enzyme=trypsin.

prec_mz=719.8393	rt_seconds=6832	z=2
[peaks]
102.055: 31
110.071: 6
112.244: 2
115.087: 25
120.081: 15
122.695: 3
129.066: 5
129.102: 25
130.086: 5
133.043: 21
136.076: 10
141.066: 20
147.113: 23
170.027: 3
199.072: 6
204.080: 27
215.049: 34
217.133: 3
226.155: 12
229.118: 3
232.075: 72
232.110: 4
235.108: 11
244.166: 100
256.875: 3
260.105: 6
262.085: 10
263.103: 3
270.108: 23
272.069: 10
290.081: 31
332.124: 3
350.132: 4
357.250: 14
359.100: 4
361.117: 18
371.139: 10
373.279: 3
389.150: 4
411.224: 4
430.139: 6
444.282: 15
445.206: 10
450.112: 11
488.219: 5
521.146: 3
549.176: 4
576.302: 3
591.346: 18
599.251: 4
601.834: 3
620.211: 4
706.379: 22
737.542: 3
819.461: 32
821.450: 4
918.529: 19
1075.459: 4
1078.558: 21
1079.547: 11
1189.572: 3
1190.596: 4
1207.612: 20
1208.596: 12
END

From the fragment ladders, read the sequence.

The neutral mass is 1437.664 Da for the 2+ precursor at m/z 719.8393.

y ions in order from the C-terminus, measured from water plus a proton (19.018):
y1 147.113: +128.095 = K
y2 244.166: +97.053 = P
y3 357.250: +113.084 = L/I
y4 444.282: +87.032 = S
y5 591.346: +147.064 = F
y6 706.379: +115.033 = D
y7 819.461: +113.082 = L/I
y8 918.529: +99.068 = V
y9 1078.558: +160.029 = C(+57.02)
y10 1207.612: +129.054 = E
Subtract the last y ion from the whole peptide (MH+): 231.06 = a gap that could be A + C(+57.02)

Reading the b ions from the N-terminus, with a proton (1.007) as the start:
b2 232.075: +231.068 = a gap that could be A + C(+57.02)
b3 361.117: +129.042 = E
b4 521.146: +160.029 = C(+57.02)
b5 620.211: +99.065 = V

Result: [gap 231.068]EC[+57.0215]VLDFSLPK, incomplete where a mass is shown. Mass does not tell L from I, so L stands for either.

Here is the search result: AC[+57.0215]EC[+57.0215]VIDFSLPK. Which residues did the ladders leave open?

AC[+57.0215] weighs 231.068, for the gap of 231.068.
The peptide's calculated mass is 1437.663 Da.

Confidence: 0.99
Labelled peaks:
102.055,imm. E
120.081,imm. F
129.102,y1-H2O
130.086,y1-NH3
133.043,imm. C(cam)
147.113,y1
204.080,a2
226.155,y2-H2O
229.118,int(ID)
232.075,b2
232.110,int(C[+57.0215]V-CO)
235.108,int(FS)
244.166,y2
260.105,int(C[+57.0215]V)
262.085,int(C[+57.0215]E-CO)
263.103,int(DF)
272.069,int(C[+57.0215]E-H2O)
290.081,int(C[+57.0215]E)
332.124,int(DFS-H2O)
350.132,int(DFS)
357.250,y3
361.117,b3
371.139,int(EC[+57.0215]V-H2O)
389.150,int(EC[+57.0215]V)
444.282,y4
450.112,int(C[+57.0215]EC[+57.0215])
488.219,int(C[+57.0215]VID)
521.146,b4
549.176,int(C[+57.0215]EC[+57.0215]V)
591.346,y5
620.211,b5
706.379,y6
819.461,y7
918.529,y8
1078.558,y9
1207.612,y10